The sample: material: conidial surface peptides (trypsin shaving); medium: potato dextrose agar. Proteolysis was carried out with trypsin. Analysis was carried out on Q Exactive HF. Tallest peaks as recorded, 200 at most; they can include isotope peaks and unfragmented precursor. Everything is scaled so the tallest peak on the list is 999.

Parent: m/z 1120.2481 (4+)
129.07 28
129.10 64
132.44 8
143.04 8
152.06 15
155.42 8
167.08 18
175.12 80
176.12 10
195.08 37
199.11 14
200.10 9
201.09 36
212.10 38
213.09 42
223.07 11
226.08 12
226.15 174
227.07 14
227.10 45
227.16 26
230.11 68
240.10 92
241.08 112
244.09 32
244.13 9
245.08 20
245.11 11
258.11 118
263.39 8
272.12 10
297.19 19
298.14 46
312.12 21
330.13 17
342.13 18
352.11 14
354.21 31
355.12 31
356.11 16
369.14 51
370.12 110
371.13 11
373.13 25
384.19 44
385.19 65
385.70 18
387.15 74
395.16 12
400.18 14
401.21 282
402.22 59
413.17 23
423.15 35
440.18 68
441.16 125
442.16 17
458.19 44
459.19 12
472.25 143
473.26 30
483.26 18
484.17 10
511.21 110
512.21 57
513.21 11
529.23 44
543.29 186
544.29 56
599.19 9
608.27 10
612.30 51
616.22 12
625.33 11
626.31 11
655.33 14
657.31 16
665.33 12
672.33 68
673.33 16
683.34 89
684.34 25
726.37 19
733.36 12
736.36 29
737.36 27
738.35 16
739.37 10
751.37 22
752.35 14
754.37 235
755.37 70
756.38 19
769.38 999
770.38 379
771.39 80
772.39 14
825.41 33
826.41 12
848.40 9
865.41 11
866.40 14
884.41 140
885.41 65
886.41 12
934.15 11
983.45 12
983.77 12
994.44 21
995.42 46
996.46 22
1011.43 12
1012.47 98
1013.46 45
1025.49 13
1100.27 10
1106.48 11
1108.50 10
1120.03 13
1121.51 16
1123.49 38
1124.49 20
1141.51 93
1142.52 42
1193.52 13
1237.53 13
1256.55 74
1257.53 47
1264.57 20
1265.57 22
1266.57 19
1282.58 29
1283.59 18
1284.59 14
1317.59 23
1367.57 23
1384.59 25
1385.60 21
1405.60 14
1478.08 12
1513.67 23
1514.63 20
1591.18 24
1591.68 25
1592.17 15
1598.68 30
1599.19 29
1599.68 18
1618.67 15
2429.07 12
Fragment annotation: 175.12 is y1 +R | 401.21 is y3 +PE | 472.25 is y4 +A | 543.29 is y5 +A | 672.33 is y6 +E | 769.38 is y7 +P | 385.19 is y7++ | 884.41 is y8 +D | 1012.47 is y9 +Q | 1141.51 is y10 +E | 1256.55 is y11 +D | 1384.59 is y12 +Q | 1598.68 is y27++ | 258.11 is b2 +QE | 387.15 is b3 +E | 458.19 is b4 +A | 529.23 is b5 +A | 754.37 is b7 +PK | 1282.58 is b12 | 384.19 is y3-NH3 | 751.37 is y7-H2O | 752.35 is y7-NH3 | 866.40 is y8-H2O | 1367.57 is y12-NH3 | 240.10 is b2-H2O | 241.08 is b2-NH3 | 369.14 is b3-H2O | 370.12 is b3-NH3 | 440.18 is b4-H2O | 441.16 is b4-NH3 | 511.21 is b5-H2O | 608.27 is b6-H2O | 736.36 is b7-H2O | 865.41 is b8-NH3 | 994.44 is b9-NH3 | 1123.49 is b10-NH3 | 1264.57 is b12-H2O | 1265.57 is b12-NH3 | 230.11 is a2 | 199.11 is int(PE-CO) | 201.09 is int(EA) | 213.09 is int(DP) | 226.15 is int(PK) | 227.07 is int(DE-H2O) | 227.10 is int(PE) | 244.09 is int(QD) | 245.08 is int(DE) | 272.12 is int(EAA) | 297.19 is int(APK) | 298.14 is int(PEA) | 312.12 is int(EEA-H2O) | 330.13 is int(EEA) | 342.13 is int(DPE) | 354.21 is int(PKQ) | 355.12 is int(EQD-H2O) | 373.13 is int(EQD) | 413.17 is int(DPEA) | 483.26 is int(PKQE) | 683.34 is int(PKQEEA) | 176.12 is y1 M+1 | 227.16 is int(PK) M+1 | 371.13 is b3-NH3 M+1 | 385.70 is y7++ M+1 | 402.22 is y3 M+1 | 442.16 is b4-NH3 M+1 | 459.19 is b4 M+1 | 473.26 is y4 M+1 | 544.29 is y5 M+1 | 673.33 is y6 M+1 | 684.34 is int(PKQEEA) M+1 | 755.37 is b7 M+1 | 756.38 is b7 M+2 | 770.38 is y7 M+1 | 771.39 is y7 M+2 | 772.39 is y7 M+3 | 885.41 is y8 M+1 | 886.41 is y8 M+2 | 1013.46 is y9 M+1 | 1124.49 is b10-NH3 M+1 | 1266.57 is b12-NH3 M+1 | 1283.59 is b12 M+1 | 1284.59 is b12 M+2 | 1385.60 is y12 M+1
Best hit: QEEAAPKQEEAAPKQEQEREQGSEQEEQDEQDPEAAPER
Confidence in the match: highly likely
Calculated monoisotopic mass: 4476.9662 Da
Intensity explained: 82%
Measured neutral mass: 4476.963 Da
Order not shown by the fragments: Q1-E2, P6-K7, Q8-A12, P13-E27, P37-E38